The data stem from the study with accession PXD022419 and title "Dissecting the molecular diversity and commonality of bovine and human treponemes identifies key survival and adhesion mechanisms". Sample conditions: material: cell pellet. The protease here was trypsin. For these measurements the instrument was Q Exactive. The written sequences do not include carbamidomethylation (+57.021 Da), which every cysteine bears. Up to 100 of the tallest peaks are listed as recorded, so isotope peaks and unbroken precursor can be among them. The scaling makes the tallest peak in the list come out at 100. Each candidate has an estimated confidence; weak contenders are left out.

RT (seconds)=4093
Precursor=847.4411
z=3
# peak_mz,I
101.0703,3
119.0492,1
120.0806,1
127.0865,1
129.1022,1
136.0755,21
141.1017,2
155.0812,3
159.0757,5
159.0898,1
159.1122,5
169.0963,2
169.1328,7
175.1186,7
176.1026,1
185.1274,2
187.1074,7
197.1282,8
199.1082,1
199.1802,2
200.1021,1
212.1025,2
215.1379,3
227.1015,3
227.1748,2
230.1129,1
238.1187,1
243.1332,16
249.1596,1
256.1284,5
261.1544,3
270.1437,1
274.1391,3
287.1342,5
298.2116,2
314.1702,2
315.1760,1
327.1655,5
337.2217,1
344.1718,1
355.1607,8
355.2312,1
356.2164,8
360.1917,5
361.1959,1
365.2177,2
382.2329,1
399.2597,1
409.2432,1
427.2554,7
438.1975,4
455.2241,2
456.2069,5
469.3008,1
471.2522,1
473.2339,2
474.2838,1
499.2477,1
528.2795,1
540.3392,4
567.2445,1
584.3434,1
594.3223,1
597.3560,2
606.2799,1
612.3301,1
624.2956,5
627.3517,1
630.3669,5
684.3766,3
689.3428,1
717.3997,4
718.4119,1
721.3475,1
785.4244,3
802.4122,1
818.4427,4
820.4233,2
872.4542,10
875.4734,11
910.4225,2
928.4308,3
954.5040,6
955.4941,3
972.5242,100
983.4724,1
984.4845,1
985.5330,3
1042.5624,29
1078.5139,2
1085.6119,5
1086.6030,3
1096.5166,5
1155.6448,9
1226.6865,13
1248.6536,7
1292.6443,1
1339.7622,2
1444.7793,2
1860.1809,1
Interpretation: SVSAQPEQTPAPVYLPGTSGVLWR (0.99)
Formula: C115H178N30O35
Share of listed intensity explained: 64%
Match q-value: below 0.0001
Protein: Probable endolytic peptidoglycan transglycosylase RlpA (rlpA, A0AA87NSI9)
Observed mass: 2539.301 Da
Residues whose order the peaks leave open: S1-V2, A4-Q5, P6-T9, P10-A11, P12-V13, G20-V21, L22-W23
Peak assignments:
| m/z | ion |
|---|---|
| 175.1186 | y1 |
| 474.2838 | y3 |
| 630.3669 | y5 |
| 717.3997 | y6 |
| 818.4427 | y7 |
| 875.4734 | y8 |
| 972.5242 | y9 |
| 1085.6119 | y10 |
| 1248.6536 | y11 |
| 1444.7793 | y13 |
| 187.1074 | b2 |
| 274.1391 | b3 |
| 473.2339 | b5 |
| 928.4308 | b9 |
| 1096.5166 | b11 |
| 1292.6443 | b13 |
| 344.1718 | y2-NH3 |
| 954.5040 | y9-H2O |
| 955.4941 | y9-NH3 |
| 169.0963 | b2-H2O |
| 256.1284 | b3-H2O |
| 327.1655 | b4-H2O |
| 455.2241 | b5-H2O |
| 456.2069 | b5-NH3 |
| 910.4225 | b9-H2O |
| 1078.5139 | b11-H2O |
| 159.1122 | a2 |
| 127.0865 | int(PG-CO) |
| 155.0812 | int(PG) |
| 159.0757 | int(SA) |
| 169.1328 | int(PV-CO) |
| 197.1282 | int(PV) |
| 199.1082 | int(TP) |
| 200.1021 | int(AQ) |
| 212.1025 | int(QT-H2O) |
| 227.1015 | int(PE) |
| 230.1129 | int(QT) |
| 270.1437 | int(TPA) |
| 287.1342 | int(SAQ) |
| 355.1607 | int(QPE) |
| 360.1917 | int(PVY) |
| 365.2177 | int(PAPV) |
| 499.2477 | int(PGTSGV) |
| 528.2795 | int(PAPVY) |
| 624.2956 | int(PEQTPA) |
| 101.0703 | Imm-Q |
| 136.0755 | Imm-Y |
| 159.0898 | Imm-W |
| 361.1959 | int(PVY) M+1 |
Likely also present: IELIAIGISTGGPNALR (2+, m/z 847.99): b2 243.1332, b3 356.2164, b4 469.3008, b5 540.3392, y6 627.3517, y7 684.3766, y8 785.4244, y9 872.4542, y10 985.5330, y11 1042.5624, y12 1155.6448, y13 1226.6865, y14 1339.7622